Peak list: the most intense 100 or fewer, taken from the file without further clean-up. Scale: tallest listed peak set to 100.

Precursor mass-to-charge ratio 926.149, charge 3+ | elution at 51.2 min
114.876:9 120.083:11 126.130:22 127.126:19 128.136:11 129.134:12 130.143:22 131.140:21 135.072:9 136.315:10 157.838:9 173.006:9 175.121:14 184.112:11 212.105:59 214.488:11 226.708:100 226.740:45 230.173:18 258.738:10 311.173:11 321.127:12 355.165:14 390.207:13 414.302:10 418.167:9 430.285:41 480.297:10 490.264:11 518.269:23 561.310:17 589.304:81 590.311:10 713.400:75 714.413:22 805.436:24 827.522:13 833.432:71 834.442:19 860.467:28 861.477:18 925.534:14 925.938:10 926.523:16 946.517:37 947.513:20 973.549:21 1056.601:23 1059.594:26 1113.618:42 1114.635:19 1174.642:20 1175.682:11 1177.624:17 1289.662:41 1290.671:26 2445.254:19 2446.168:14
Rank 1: (+229.16)-C(+57.02)QAPFLLDDPNVGM(+15.99)LFPADAIAR
Probability: 50%
Lower-ranked matches: (+229.16)-C(+57.02)QAPFLLDDPNVGM(+15.99)IFPADAIAR (prob. 50%)
Annotated peaks (first sequence): [(120.083, "immonium F"), (126.130, "reporter ion"), (127.126, "reporter ion"), (128.136, "reporter ion"), (129.134, "reporter ion"), (130.143, "reporter ion"), (131.140, "reporter ion"), (175.121, "y1"), (184.112, "internal PN-28"), (212.105, "internal PN"), (230.173, "intact tag"), (311.173, "internal PNV"), (355.165, "internal PADA"), (390.207, "b1"), (430.285, "y4"), (490.264, "a2"), (518.269, "b2"), (561.310, "a3"), (589.304, "b3"), (590.311, "b3 iso1"), (713.400, "y7"), (714.413, "y7 iso1"), (805.436, "a5"), (833.432, "b5"), (834.442, "b5 iso1"), (860.467, "y8"), (861.477, "y8 iso1"), (946.517, "b6"), (947.513, "b6 iso1"), (973.549, "y9"), (1056.601, "y10-64"), (1059.594, "b7"), (1113.618, "y11-64"), (1114.635, "y11-64 iso1"), (1174.642, "b8"), (1177.624, "y11"), (1289.662, "b9"), (1290.671, "b9 iso1")]

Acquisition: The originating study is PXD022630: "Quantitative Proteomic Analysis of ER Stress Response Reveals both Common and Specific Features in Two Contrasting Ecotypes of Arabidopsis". Taxonomy: Arabidopsis thaliana. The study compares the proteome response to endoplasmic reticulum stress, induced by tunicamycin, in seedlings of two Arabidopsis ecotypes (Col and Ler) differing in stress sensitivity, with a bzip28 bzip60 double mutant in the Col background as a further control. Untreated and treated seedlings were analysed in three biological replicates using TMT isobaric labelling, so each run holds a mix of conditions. The sample: material: whole seedlings. enzyme=trypsin. The peptide ions were fragmented by HCD; the mass spectrometer was Q Exactive.